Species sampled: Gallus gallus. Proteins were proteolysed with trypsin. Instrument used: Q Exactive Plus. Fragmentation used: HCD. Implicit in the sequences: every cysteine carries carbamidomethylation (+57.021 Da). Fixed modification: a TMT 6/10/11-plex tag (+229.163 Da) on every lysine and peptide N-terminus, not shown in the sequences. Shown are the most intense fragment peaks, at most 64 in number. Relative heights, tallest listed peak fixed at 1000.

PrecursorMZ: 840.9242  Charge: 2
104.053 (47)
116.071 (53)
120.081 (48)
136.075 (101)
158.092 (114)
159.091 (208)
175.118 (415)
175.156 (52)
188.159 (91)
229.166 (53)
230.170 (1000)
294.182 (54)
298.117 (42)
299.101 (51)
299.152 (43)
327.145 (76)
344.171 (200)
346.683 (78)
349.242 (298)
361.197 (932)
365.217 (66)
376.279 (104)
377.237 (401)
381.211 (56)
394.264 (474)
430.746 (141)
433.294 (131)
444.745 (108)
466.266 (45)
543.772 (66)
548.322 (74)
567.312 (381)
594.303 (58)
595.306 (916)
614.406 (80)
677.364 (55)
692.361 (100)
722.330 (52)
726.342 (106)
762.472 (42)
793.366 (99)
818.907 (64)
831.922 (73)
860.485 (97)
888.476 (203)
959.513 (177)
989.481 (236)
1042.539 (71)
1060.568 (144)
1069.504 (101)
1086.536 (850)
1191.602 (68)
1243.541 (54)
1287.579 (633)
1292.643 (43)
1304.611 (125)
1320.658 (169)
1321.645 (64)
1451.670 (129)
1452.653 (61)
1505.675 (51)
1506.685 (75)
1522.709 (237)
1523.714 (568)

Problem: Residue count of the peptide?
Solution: Residue count: 11.

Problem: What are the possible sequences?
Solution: {"FW[+31.9898]PPVATMEWR": 0.90}

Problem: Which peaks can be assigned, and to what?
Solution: M immonium (104.053) | F immonium (120.081) | y1-NH3 (158.092) | W immonium (159.091) | y1 (175.118) | tag ion (230.170) | internal PPV (294.182) | y2-NH3 (344.171) | a1 (349.242) | y2 (361.197) | internal PPVA (365.217) | b1 (377.237) | internal PPVAT (466.266) | y9++ (543.772) | a2 (567.312) | b2 (595.306) | b3 (692.361) | y5 (722.330) | y6 (793.366) | parent-H2O++ (831.922) | a5 (860.485) | b5 (888.476) | b6 (959.513) | y8 (989.481) | b7-H2O (1042.539) | b7 (1060.568) | y9-NH3 (1069.504) | y9 (1086.536) | b8 (1191.602) | y10-NH3 (1287.579) | a9 (1292.643) | y10 (1304.611) | b9 (1320.658)

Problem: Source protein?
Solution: MHC class II antigen alpha (B-LA, E9M255), residues 138 to 148 (other genes whose proteins hold it: 10).

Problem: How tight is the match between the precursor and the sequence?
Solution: By calculation the m/z is 840.9239, which means an error of +0.3 ppm.

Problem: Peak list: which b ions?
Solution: b1, b2, b3, b5, b6, b7, b8 and b9.